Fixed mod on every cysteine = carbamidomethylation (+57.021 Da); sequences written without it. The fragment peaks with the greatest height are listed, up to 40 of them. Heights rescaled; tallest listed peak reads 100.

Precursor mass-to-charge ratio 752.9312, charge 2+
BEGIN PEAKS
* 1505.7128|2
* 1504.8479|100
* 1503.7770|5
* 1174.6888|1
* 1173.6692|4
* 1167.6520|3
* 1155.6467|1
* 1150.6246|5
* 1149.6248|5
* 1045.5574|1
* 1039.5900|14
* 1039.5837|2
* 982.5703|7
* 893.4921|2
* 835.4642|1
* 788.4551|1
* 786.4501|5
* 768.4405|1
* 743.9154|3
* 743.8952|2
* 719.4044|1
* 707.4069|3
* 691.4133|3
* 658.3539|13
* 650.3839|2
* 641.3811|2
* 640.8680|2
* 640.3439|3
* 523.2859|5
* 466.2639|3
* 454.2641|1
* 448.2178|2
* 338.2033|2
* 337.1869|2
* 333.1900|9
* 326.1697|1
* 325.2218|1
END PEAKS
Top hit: [Gln->pyro-Glu]-QLLQGPVKPLDWK
Confidence in the match: confident, 99%
Mods: cyclisation to pyroglutamate on the N-terminus; Chemical formula: C72H113N17O18; Theoretical neutral mass: 1503.8449 Da; Intensity explained: 87%; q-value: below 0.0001; Measured neutral mass: 1503.848 Da
Fragment matches:
BEGIN PEAKS
* 1505.7128|2 [?]
* 1504.8479|100 [p]
* 1503.7770|5 [?]
* 1174.6888|1 [?]
* 1173.6692|4 [?]
* 1167.6520|3 [y(10)]
* 1155.6467|1 [b(11)-NH3]
* 1150.6246|5 [y(10)-NH3]
* 1149.6248|5 [y(10)-H2O]
* 1045.5574|1 [?]
* 1039.5900|14 [y(9)]
* 1039.5837|2 [?]
* 982.5703|7 [y(8)]
* 893.4921|2 [?]
* 835.4642|1 [?]
* 788.4551|1 [?]
* 786.4501|5 [y(6)]
* 768.4405|1 [y(6)-H2O]
* 743.9154|3 [p-H2O²⁺]
* 743.8952|2 [?]
* 719.4044|1 [b(7)]
* 707.4069|3 [?]
* 691.4133|3 [a(7)]
* 658.3539|13 [y(5)]
* 650.3839|2 [internal PVKPLD]
* 641.3811|2 [?]
* 640.8680|2 [y(11)²⁺]
* 640.3439|3 [y(5)-H2O]
* 523.2859|5 [b(5)]
* 466.2639|3 [b(4)]
* 454.2641|1 [internal KPLD]
* 448.2178|2 [y(3)]
* 338.2033|2 [b(3)]
* 337.1869|2 [?]
* 333.1900|9 [y(2)]
* 326.1697|1 [internal PLD]
* 325.2218|1 [internal PVK]
END PEAKS

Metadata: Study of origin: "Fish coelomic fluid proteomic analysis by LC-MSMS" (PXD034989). Proteolytic enzyme: trypsin. The instrument in this experiment was timsTOF Pro.